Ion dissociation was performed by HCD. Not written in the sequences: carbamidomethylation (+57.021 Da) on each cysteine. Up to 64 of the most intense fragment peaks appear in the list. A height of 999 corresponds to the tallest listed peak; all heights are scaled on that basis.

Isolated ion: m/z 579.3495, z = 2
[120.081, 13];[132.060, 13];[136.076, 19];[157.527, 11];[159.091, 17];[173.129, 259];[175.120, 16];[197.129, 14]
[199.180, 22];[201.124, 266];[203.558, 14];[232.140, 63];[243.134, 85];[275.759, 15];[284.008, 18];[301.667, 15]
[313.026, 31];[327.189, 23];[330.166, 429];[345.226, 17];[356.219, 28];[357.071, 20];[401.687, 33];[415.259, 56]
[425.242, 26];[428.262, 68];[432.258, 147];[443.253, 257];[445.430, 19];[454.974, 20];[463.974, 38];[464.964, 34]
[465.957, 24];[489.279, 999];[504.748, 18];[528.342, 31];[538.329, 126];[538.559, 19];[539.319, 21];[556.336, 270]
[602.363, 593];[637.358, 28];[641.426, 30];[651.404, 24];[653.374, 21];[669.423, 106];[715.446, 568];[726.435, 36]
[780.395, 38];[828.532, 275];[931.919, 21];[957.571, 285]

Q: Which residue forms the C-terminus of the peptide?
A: Arginine (R).

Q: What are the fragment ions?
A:
| m/z | ion |
|---|---|
| 173.129 | a2 |
| 175.120 | y1 |
| 201.124 | b2 |
| 232.140 | y2 |
| 243.134 | internal LE |
| 330.166 | b3 |
| 345.226 | y3 |
| 356.219 | internal LEI |
| 415.259 | a4 |
| 425.242 | b4-H2O |
| 432.258 | y4 |
| 443.253 | b4 |
| 489.279 | y5 |
| 528.342 | a5 |
| 538.329 | b5-H2O |
| 556.336 | b5 |
| 602.363 | y6 |
| 641.426 | a6 |
| 651.404 | b6-H2O |
| 669.423 | b6 |
| 715.446 | y7 |
| 726.435 | b7 |
| 828.532 | y8 |
| 957.571 | y9 |

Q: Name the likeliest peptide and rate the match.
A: SLEILLGSIGR
ID confidence: 99%
Other contenders: none close

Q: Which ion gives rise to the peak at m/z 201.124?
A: Ion b2 is the peak at m/z 201.124: the first 2 residues (SL), charge 1+.

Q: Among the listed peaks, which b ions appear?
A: b2, b3, b4, b5, b6 and b7.